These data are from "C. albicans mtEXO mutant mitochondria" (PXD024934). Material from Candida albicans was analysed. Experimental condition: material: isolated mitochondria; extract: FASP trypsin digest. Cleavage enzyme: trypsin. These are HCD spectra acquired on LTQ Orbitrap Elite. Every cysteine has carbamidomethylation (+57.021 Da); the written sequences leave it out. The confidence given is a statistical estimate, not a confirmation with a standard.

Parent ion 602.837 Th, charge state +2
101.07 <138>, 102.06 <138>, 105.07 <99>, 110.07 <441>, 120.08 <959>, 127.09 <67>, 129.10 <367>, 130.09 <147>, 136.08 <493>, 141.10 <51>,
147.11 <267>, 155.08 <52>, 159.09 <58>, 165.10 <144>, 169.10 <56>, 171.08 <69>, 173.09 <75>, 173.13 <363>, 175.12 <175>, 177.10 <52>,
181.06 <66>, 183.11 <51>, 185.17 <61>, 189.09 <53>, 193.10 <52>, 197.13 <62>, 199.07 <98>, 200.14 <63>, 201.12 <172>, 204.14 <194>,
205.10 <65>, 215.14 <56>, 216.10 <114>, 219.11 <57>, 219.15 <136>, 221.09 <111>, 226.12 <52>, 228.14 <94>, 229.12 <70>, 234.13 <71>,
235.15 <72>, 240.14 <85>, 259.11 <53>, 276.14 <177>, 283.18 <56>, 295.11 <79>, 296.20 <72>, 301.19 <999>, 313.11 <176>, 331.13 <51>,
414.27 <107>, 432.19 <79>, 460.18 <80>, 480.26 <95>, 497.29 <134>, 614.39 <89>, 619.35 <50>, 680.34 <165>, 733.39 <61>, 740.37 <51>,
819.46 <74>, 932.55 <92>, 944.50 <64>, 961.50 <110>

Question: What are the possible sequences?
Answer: {"ESNFLTVIPGK": "99%"}

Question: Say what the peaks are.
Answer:
y3	301.19
imm F	120.08
y1-H2O	129.10
y1	147.11
y2	204.14
b3-H2O	313.11
y1-NH3	130.09
a1	102.06
y4	414.27
b2-H2O	199.07
y6	614.39
b4-H2O	460.18
y3-H2O	283.18
a2	189.09
b3	331.13

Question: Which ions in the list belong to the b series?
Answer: b3.

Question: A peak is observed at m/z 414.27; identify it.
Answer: The m/z 414.27 peak is y4, meaning the last 4 residues (IPGK), charge 1+.

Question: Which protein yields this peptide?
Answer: V-type proton ATPase subunit F (VMA7, A0A1D8PH17), residues 34 to 44.

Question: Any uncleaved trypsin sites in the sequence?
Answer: Count: 0.